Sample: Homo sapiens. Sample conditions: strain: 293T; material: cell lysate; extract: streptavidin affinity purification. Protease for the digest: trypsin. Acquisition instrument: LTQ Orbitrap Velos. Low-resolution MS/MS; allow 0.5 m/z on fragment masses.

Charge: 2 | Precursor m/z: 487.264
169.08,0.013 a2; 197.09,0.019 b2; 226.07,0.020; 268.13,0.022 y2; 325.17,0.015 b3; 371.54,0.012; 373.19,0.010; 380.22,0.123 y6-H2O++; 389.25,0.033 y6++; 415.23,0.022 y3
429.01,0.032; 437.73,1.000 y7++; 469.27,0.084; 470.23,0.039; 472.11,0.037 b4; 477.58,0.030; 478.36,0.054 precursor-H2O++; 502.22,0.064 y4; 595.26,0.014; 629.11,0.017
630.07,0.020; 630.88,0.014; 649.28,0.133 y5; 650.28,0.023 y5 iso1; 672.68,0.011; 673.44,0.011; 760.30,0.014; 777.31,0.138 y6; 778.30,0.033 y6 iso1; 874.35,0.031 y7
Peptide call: VPQFSFSR[Label:13C(6)] 99%
Modified residues: a heavy SILAC label on R8; Formula: C39[13C]6H66N12O12; Theoretical neutral mass: 972.5124 Da; Explained intensity: 84%; Bond coverage: 6 of 7; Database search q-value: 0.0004; Taxon: Homo sapiens; Neutral mass: 972.513 Da; Stretches of unproven order: S7-R8